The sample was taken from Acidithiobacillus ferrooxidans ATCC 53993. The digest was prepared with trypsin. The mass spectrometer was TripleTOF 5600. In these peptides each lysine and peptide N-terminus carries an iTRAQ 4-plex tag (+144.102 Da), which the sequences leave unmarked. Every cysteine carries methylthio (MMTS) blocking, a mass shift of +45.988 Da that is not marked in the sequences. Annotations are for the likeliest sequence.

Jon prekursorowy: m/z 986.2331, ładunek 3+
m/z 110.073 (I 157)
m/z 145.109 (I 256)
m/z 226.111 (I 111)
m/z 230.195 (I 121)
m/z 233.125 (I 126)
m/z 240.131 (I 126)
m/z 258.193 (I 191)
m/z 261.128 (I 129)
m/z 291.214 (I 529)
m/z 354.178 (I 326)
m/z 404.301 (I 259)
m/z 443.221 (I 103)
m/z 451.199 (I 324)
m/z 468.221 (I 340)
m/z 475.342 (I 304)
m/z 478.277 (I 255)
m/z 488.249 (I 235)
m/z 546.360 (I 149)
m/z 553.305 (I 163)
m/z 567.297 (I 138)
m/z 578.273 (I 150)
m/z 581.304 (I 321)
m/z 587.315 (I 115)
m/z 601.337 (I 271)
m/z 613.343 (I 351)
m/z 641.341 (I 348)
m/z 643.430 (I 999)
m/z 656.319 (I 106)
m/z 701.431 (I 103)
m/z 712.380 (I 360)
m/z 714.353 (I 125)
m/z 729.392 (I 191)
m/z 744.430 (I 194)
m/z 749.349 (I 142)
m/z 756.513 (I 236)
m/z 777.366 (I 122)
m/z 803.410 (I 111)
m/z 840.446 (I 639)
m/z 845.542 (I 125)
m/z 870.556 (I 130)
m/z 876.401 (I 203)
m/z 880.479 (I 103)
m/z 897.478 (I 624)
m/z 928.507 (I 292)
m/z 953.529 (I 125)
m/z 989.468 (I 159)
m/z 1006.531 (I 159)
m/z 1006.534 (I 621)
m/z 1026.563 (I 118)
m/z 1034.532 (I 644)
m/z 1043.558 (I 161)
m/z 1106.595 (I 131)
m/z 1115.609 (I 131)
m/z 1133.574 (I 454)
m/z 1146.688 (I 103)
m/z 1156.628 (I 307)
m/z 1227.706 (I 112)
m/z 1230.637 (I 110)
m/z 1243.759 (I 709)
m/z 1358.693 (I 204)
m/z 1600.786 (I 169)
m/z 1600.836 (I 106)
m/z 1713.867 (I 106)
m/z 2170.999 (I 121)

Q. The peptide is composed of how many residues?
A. Peptide length = 25 residues.

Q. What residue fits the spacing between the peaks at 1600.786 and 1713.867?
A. gap=113.081; residue=leucine or isoleucine (L/I); residue mass=113.084

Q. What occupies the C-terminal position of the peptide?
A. Residue: lysine (K).

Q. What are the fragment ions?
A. 291.214: y1 +K | 404.301: y2 +I | 475.342: y3 +A | 643.430: y5 +PA | 756.513: y6 +L | 870.556: y7 +N | 1146.688: y9 +YL | 1243.759: y10 +P | 258.193: b1 +I | 478.277: b3 +YG | 641.341: b4 +Y | 712.380: b5 +A | 840.446: b6 +Q | 1034.532: b8 +GH | 1133.574: b9 +V | 567.297: b9²⁺ | 1230.637: b10 +P | 1358.693: b12 +GA | 1600.786: b14 +QN | 1713.867: b15 +I | 230.195: a1 | 613.343: a4 | 354.178: int(PGAQ) | 468.221: int(PGAQN) | 488.249: int(NIPY) | 581.304: int(PGAQNI) | 601.337: int(PYLNL) | 110.073: immonium H | 145.109: whole tag

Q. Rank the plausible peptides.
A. IYGYAQGHVPGAQNIPYLNLPAAIK - 90%

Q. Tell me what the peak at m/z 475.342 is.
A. The peak at m/z 475.342 is assigned to y3, which represents the last 3 residues (AIK), charge 1+.